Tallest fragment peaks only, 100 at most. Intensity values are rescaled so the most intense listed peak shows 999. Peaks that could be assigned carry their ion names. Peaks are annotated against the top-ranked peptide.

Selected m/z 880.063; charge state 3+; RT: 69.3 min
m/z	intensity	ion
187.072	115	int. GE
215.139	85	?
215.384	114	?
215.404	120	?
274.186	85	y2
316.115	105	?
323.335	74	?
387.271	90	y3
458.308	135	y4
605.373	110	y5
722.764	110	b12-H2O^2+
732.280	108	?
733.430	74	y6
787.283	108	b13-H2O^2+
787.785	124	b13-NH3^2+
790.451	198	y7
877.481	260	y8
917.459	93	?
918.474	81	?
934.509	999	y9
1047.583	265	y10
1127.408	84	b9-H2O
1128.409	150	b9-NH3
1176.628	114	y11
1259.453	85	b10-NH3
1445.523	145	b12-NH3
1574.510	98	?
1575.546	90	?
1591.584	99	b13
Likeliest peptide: QEDVEDHYEMGEELGSGQFAIVR [fairly confident, 90%]
Modified residues: none | Chemical formula: C112H168N30O42S | Calculated mass: 2637.1653 Da | Matched intensity: 78% | Order not shown by the fragments: Q1-E12, V22-R23

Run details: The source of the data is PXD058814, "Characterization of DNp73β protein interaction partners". The biological material was derived from Homo sapiens. Co-IP eluted from Sepharose beads in SDS/DTT; reduction, alkylation, SP3 bead clean-up and overnight trypsin digestion; peptides separated on Ultimate 3000 nanoLC and analysed by data-dependent acquisition on Q Exactive instruments. The digestion used trypsin. These are HCD spectra acquired on Q Exactive HF.